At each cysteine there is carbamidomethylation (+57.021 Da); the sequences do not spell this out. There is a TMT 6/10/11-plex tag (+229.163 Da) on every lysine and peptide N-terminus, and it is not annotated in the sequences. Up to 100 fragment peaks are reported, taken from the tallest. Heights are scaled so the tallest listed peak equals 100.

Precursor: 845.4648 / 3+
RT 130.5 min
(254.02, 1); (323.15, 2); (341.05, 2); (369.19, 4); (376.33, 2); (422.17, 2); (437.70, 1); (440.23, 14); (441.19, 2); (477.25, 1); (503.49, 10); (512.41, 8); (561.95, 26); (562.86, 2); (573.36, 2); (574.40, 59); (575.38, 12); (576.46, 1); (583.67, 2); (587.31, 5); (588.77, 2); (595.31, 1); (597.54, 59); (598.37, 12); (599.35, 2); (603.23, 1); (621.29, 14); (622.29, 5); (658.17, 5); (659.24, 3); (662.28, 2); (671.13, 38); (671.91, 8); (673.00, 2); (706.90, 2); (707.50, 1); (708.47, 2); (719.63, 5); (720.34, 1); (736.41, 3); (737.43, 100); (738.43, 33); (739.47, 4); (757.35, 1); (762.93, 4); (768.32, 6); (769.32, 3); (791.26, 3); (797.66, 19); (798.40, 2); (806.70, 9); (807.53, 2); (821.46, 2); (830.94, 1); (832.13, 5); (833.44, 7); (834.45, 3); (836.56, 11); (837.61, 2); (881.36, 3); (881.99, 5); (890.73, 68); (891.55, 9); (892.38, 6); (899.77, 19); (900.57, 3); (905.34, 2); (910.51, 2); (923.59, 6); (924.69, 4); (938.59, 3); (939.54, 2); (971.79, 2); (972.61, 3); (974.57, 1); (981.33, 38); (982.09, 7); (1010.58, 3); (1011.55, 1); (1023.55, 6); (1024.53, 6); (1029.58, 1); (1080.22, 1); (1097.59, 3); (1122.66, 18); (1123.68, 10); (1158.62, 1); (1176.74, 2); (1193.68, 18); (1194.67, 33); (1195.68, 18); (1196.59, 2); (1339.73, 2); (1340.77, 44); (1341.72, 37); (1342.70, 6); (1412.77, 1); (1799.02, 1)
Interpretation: YSDLTTLVAFPSSSVYPTK
Confidence: 0.99
Also possible: none
Calculated monoisotopic mass: 2533.3722 Da
Error: +0.2 ppm
Backbone bonds with an ion: 14 of 18
Source protein: DNA replication licensing factor MCM3 (MCM3, P25205)
Protein positions: 159-177
Organism: Homo sapiens
Measured neutral mass: 2533.373 Da
Fragment assignments:
- 376.33: y1
- 574.40: y3
- 737.43: y4
- 369.19: y4 2+
- 836.56: y5
- 923.59: y6
- 1010.58: y7
- 1097.59: y8
- 1194.67: y9
- 1412.77: y11
- 706.90: y11 2+
- 595.31: b3
- 708.47: b4
- 910.51: b6
- 1023.55: b7
- 512.41: b7 2+
- 1122.66: b8
- 561.95: b8 2+
- 1193.68: b9
- 597.54: b9 2+
- 1340.77: b10
- 671.13: b10 2+
- 762.93: b12 2+
- 806.70: b13 2+
- 899.77: b15 2+
- 981.33: b16 2+
- 797.66: b13-H2O 2+
- 890.73: b15-H2O 2+
- 575.38: y3 M+1
- 738.43: y4 M+1
- 837.61: y5 M+1
- 924.69: y6 M+1
- 1011.55: y7 M+1
- 1123.68: b8 M+1
- 1195.68: y9 M+1

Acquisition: The specimen is from Homo sapiens. Sample conditions: fraction: 2. Protease for the digest: trypsin. Acquisition details: instrument Orbitrap Fusion Lumos, fragmentation CID. Expect fragment mass errors of up to 0.5 m/z.